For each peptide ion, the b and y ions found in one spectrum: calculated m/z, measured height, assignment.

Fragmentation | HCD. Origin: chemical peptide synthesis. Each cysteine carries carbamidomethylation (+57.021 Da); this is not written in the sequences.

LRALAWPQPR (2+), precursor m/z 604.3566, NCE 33
mz:175.119 int:27 (y1); mz:270.192 int:37 (b2); mz:272.172 int:29 (y2); mz:341.230 int:7 (b3); mz:356.219 int:8 (b6 2+); mz:400.230 int:2 (y3); mz:404.745 int:5 (b7 2+); mz:454.314 int:5 (b4); mz:468.774 int:3 (b8 2+); mz:497.283 int:63 (y4)
mz:525.351 int:20 (b5); mz:547.815 int:20 (y9 2+); mz:683.362 int:38 (y5); mz:711.430 int:85 (b6); mz:754.399 int:51 (y6); mz:808.483 int:3 (b7); mz:867.484 int:32 (y7); mz:936.541 int:67 (b8); mz:938.521 int:100 (y8); mz:1033.594 int:5 (b9)

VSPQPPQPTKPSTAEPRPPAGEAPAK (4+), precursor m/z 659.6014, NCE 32
mz:147.113 int:3 (y1); mz:187.108 int:5 (b2); mz:218.150 int:1 (y2); mz:315.203 int:6 (y3); mz:386.240 int:4 (y4); mz:412.219 int:1 (b4); mz:419.227 int:1 (y9 2+); mz:525.942 int:3 (y16 3+); mz:545.804 int:18 (y11 2+); mz:568.641 int:1 (y17 3+)
mz:610.325 int:1 (y12 2+); mz:622.835 int:1 (b12 2+); mz:634.674 int:4 (y19 3+); mz:645.844 int:1 (y13 2+); mz:677.360 int:1 (y20 3+); mz:688.701 int:1 (b20 3+); mz:696.367 int:1 (y14 2+); mz:709.711 int:7 (y21 3+); mz:734.383 int:1 (b7); mz:739.884 int:2 (y15 2+)
mz:740.394 int:2 (y8); mz:742.062 int:100 (y22 3+); mz:773.399 int:1 (b15 2+); mz:784.748 int:1 (y23 3+); mz:788.410 int:15 (y16 2+); mz:817.099 int:2 (y24 3+); mz:837.446 int:2 (y9); mz:846.110 int:1 (y25 3+); mz:852.457 int:1 (y17 2+); mz:902.981 int:1 (y18 2+)
mz:951.508 int:8 (y19 2+); mz:1032.547 int:1 (b20 2+); mz:1064.063 int:1 (y21 2+); mz:1090.600 int:1 (y11); mz:1112.590 int:3 (y22 2+); mz:1290.680 int:1 (y13); mz:1478.760 int:1 (y15); mz:1575.812 int:1 (y16)

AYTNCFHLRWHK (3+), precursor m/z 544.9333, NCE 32
mz:147.113 int:14 (y1); mz:235.108 int:26 (b2); mz:284.172 int:7 (y2); mz:336.155 int:3 (b3); mz:370.222 int:1 (y5 2+); mz:438.751 int:4 (y6 2+); mz:470.251 int:5 (y3); mz:512.285 int:5 (y7 2+); mz:582.274 int:2 (b9 2+); mz:592.301 int:13 (y8 2+)
mz:626.352 int:9 (y4); mz:649.322 int:25 (y9 2+); mz:699.846 int:100 (y10 2+); mz:739.436 int:9 (y5); mz:743.844 int:2 (b11 2+); mz:781.378 int:15 (y11 2+); mz:876.495 int:9 (y6); mz:1023.564 int:4 (y7); mz:1183.594 int:2 (y8)

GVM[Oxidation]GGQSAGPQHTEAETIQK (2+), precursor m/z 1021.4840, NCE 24
mz:275.171 int:73 (y2); mz:388.255 int:23 (y3); mz:489.303 int:48 (y4); mz:546.234 int:30 (b6); mz:689.383 int:52 (y6); mz:704.303 int:17 (b8); mz:761.325 int:25 (b9); mz:818.425 int:23 (y7); mz:827.860 int:17 (b17 2+); mz:869.921 int:28 (y17 2+)
mz:919.473 int:36 (y8); mz:943.439 int:69 (y18 2+); mz:948.431 int:69 (b19 2+); mz:986.436 int:18 (b11); mz:1056.532 int:35 (y9); mz:1123.495 int:24 (b12); mz:1281.643 int:48 (y11); mz:1338.665 int:100 (y12); mz:1353.585 int:17 (b14); mz:1409.702 int:40 (y13)
mz:1496.734 int:45 (y14); mz:1553.665 int:47 (b16); mz:1767.797 int:21 (b18)

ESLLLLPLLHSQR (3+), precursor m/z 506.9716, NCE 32
mz:175.119 int:2 (y1); mz:217.082 int:5 (b2); mz:264.138 int:2 (y4 2+); mz:303.178 int:2 (y2); mz:320.680 int:4 (y5 2+); mz:330.166 int:4 (b3); mz:377.222 int:4 (y6 2+); mz:390.210 int:7 (y3); mz:425.748 int:100 (y7 2+); mz:443.250 int:1 (b4)
mz:482.290 int:36 (y8 2+); mz:527.268 int:17 (y4); mz:538.832 int:10 (y9 2+); mz:595.374 int:6 (y10 2+); mz:640.353 int:15 (y5); mz:651.916 int:1 (y11 2+); mz:669.418 int:1 (b6); mz:753.437 int:9 (y6); mz:850.489 int:45 (y7); mz:963.573 int:4 (y8)
mz:1076.657 int:1 (y9)

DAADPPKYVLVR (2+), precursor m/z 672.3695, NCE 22
mz:175.119 int:2 (y1); mz:187.071 int:5 (b2); mz:258.108 int:3 (b3); mz:274.187 int:1 (y2); mz:373.135 int:7 (b4); mz:387.271 int:1 (y3); mz:389.253 int:1 (y6 2+); mz:437.779 int:1 (y7 2+); mz:470.188 int:1 (b5); mz:486.305 int:100 (y8 2+)
mz:543.819 int:6 (y9 2+); mz:567.241 int:1 (b6); mz:579.338 int:6 (y10 2+); mz:585.314 int:1 (b11 2+); mz:614.856 int:8 (y11 2+); mz:649.403 int:1 (y5); mz:777.498 int:1 (y6); mz:858.399 int:1 (b8); mz:874.551 int:2 (y7); mz:957.468 int:1 (b9)
mz:971.604 int:8 (y8); mz:1070.552 int:1 (b10); mz:1086.631 int:1 (y9); mz:1157.668 int:1 (y10); mz:1169.620 int:1 (b11)

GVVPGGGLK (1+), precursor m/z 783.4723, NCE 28
mz:317.218 int:2 (y3); mz:374.240 int:3 (y4); mz:431.261 int:2 (y5); mz:528.314 int:100 (y6); mz:627.382 int:11 (y7); mz:637.367 int:7 (b8)

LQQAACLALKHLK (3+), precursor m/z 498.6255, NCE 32
mz:147.113 int:100 (y1); mz:242.150 int:67 (b2); mz:260.197 int:45 (y2); mz:397.256 int:59 (y3); mz:491.797 int:15 (y8 2+); mz:525.351 int:36 (y4); mz:527.315 int:47 (y9 2+); mz:562.834 int:83 (y10 2+); mz:626.863 int:65 (y11 2+); mz:638.435 int:37 (y5)
mz:674.382 int:45 (b12 2+); mz:709.472 int:70 (y6); mz:822.556 int:43 (y7); mz:982.587 int:35 (y8); mz:1053.624 int:48 (y9)

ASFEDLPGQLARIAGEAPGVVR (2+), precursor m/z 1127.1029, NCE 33
mz:175.119 int:17 (y1); mz:435.187 int:1 (b4); mz:527.330 int:7 (y5); mz:550.214 int:5 (b5); mz:598.367 int:20 (y6); mz:654.891 int:1 (y13 2+); mz:663.298 int:3 (b6); mz:784.431 int:4 (y8); mz:795.957 int:11 (y16 2+); mz:852.499 int:100 (y17 2+)
mz:855.468 int:5 (y9); mz:910.013 int:6 (y18 2+); mz:968.552 int:5 (y10); mz:1048.068 int:1 (y20 2+); mz:1655.839 int:6 (b16); mz:1726.876 int:3 (b17)

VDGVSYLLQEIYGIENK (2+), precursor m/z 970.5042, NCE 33
mz:147.113 int:13 (y1); mz:215.103 int:21 (b2); mz:261.156 int:45 (y2); mz:272.124 int:100 (b3); mz:371.193 int:33 (b4); mz:390.198 int:32 (y3); mz:503.282 int:13 (y4); mz:560.304 int:65 (y5); mz:621.288 int:11 (b6); mz:723.367 int:77 (y6)
mz:734.372 int:22 (b7); mz:836.451 int:31 (y7); mz:965.494 int:30 (y8); mz:1093.552 int:43 (y9); mz:1206.636 int:59 (y10); mz:1319.721 int:33 (y11); mz:1569.816 int:26 (y13)

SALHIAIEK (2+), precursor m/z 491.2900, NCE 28
mz:147.113 int:48 (y1); mz:159.076 int:29 (b2); mz:272.160 int:9 (b3); mz:276.155 int:25 (y2); mz:297.174 int:1 (b6 2+); mz:353.716 int:1 (b7 2+); mz:355.713 int:97 (y6 2+); mz:389.239 int:12 (y3); mz:409.219 int:49 (b4); mz:412.255 int:100 (y7 2+)
mz:418.237 int:1 (b8 2+); mz:447.774 int:27 (y8 2+); mz:460.277 int:44 (y4); mz:522.303 int:33 (b5); mz:573.361 int:63 (y5); mz:593.341 int:46 (b6); mz:706.425 int:27 (b7); mz:710.420 int:75 (y6); mz:823.504 int:24 (y7); mz:835.467 int:20 (b8)
mz:894.541 int:1 (y8)